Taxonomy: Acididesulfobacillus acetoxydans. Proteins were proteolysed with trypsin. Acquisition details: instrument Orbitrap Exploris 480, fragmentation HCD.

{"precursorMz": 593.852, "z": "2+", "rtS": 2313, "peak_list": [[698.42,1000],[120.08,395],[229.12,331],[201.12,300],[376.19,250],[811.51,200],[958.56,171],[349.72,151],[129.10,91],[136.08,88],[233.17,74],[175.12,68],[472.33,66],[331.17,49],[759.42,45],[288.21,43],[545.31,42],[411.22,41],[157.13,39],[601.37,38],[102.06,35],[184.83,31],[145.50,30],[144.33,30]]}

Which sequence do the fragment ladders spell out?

Precursor m/z 593.852, charge 2+, neutral mass 1185.689 Da.

Take water plus a proton (19.018) as the start and read the y series from the C-terminus:
y1 175.12: +156.10 = R
y2 288.21: +113.09 = L/I
y4 472.33: +184.12 = possibly A + L/I (order not shown)
y5 601.37: +129.04 = E
y6 698.42: +97.05 = P
y7 811.51: +113.09 = L/I
Between the last y ion and the whole peptide (MH+): 375.19 = a gap, not read here

b series (read from the N-terminus; start 1.007, a proton):
b2 229.12: +228.11 = possibly D + L/I, or E + V, or M + P (order not shown)
b3 376.19: +147.07 = F

From these steps alone: [228.11 Da]FLPE[184.12 Da]LR. Any L could be I.

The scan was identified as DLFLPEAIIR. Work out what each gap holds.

228.11: DL, 228.111 by calculation
184.12: AI, 184.121 by calculation
The whole peptide comes to 1185.676 Da, against 1185.689 measured.

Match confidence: very strong
Explained peaks:
  175.12 y(1)
  288.21 y(2)
  472.33 y(4)
  601.37 y(5)
  698.42 y(6)
  349.72 y(6) 2+
  811.51 y(7)
  229.12 b(2)
  376.19 b(3)
  201.12 a(2)
  102.06 imm. E
  120.08 imm. F